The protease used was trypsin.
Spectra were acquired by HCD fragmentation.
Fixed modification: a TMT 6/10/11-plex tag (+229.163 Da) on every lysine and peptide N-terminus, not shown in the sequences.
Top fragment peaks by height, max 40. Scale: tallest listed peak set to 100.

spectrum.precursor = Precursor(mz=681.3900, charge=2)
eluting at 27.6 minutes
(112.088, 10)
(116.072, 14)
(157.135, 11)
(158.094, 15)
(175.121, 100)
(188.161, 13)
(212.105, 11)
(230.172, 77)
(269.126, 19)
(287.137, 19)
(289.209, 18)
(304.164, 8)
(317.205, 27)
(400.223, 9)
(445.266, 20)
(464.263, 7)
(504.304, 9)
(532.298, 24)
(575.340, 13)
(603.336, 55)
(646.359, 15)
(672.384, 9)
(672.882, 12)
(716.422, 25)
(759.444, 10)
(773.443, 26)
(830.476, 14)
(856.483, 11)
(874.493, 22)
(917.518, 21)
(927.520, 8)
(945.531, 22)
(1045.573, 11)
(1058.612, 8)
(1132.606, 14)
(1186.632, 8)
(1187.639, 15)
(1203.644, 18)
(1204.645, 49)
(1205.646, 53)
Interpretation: SQSALGTAIER, probability 99%
Modified residues: only the fixed ones | Molecular formula: C54[13C]4H101N16[15N]O20 | Calculated mass: 1360.7513 Da | Share of listed intensity explained: 73% | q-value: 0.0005 | Observed mass: 1360.765 Da | Residues the ladder does not order: none
Identified fragments:
m/z 112.088: imm R-NH3
m/z 158.094: y1-NH3
m/z 175.121: y1
m/z 230.172: tag ion
m/z 287.137: y2-NH3
m/z 289.209: a1
m/z 304.164: y2
m/z 317.205: b1
m/z 400.223: y3-NH3
m/z 445.266: b2
m/z 504.304: a3
m/z 532.298: b3
m/z 575.340: a4
m/z 603.336: b4
m/z 646.359: y6
m/z 672.384: precursor-H2O++
m/z 672.882: precursor-NH3++
m/z 716.422: b5
m/z 759.444: y7
m/z 773.443: b6
m/z 830.476: y8
m/z 856.483: b7-H2O
m/z 874.493: b7
m/z 917.518: y9
m/z 927.520: b8-H2O
m/z 945.531: b8
m/z 1045.573: y10
m/z 1058.612: b9